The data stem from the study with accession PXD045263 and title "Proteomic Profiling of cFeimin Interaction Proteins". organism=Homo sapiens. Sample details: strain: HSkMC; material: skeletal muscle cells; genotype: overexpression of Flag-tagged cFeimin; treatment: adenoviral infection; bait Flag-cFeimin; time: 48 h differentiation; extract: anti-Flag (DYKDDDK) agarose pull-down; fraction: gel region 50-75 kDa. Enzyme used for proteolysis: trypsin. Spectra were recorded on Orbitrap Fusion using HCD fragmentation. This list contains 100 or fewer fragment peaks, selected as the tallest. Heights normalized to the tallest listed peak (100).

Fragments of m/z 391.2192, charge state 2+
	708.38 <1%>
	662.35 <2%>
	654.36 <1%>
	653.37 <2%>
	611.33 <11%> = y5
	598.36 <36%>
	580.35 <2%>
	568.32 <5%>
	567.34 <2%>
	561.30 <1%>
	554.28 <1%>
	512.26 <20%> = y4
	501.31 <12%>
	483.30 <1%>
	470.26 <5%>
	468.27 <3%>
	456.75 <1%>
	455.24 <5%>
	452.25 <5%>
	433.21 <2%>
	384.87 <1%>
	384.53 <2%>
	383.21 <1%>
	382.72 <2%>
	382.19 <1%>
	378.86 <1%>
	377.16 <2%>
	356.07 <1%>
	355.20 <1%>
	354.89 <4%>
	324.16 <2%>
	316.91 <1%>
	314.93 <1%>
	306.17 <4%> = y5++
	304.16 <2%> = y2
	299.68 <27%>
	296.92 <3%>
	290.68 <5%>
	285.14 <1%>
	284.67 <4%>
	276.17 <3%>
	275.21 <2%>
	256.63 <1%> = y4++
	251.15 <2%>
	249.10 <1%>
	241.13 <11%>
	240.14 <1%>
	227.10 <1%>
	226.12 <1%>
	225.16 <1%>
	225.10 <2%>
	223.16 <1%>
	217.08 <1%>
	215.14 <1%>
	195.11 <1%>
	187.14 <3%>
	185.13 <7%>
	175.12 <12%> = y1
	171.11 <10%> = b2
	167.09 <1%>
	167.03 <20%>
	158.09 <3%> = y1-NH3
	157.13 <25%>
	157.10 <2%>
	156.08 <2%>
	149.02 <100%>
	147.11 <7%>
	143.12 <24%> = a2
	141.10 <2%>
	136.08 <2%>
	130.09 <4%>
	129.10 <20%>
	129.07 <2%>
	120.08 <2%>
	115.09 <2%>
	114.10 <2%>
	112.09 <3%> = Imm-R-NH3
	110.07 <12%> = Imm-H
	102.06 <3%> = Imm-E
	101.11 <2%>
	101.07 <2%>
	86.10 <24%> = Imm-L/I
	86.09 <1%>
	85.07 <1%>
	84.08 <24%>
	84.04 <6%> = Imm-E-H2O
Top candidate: GLVHAER
Certainty: 0.60
Next best: something unlisted (confidence 0.40)